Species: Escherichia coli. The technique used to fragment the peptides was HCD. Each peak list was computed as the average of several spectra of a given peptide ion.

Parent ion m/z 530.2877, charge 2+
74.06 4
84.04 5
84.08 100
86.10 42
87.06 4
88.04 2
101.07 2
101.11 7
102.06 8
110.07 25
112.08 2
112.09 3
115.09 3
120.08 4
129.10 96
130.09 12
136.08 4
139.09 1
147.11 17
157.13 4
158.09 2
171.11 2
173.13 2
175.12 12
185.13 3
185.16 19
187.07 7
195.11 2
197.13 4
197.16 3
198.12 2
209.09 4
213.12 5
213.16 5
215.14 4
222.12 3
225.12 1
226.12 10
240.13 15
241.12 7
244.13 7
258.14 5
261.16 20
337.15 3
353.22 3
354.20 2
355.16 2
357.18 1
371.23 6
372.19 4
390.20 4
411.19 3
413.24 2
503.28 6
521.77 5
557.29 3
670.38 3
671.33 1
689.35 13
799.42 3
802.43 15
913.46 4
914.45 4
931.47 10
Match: KEIGELENK, 99%
Matched intensity: 74%
Backbone bonds with an ion: 7 of 8
Species: Escherichia coli
Residues the ladder does not order: G4-E5
Fragment ions:
84.04 imm. E-H2O
84.08 imm. K-NH3
86.10 imm. L/I
87.06 imm. N
101.11 a1
102.06 imm. E
129.10 y1-H2O
130.09 y1-NH3
147.11 y1
240.13 b2-H2O
241.12 b2-NH3
244.13 y2-NH3
258.14 b2
261.16 y2
353.22 b3-H2O
354.20 b3-NH3
357.18 internal LEN
371.23 b3
372.19 y3-H2O
390.20 y3
413.24 internal IGEL
503.28 y4
521.77 prec-NH3++
557.29 b5
670.38 b6
689.35 y6
799.42 b7
802.43 y7
913.46 b8
914.45 y8-NH3
931.47 y8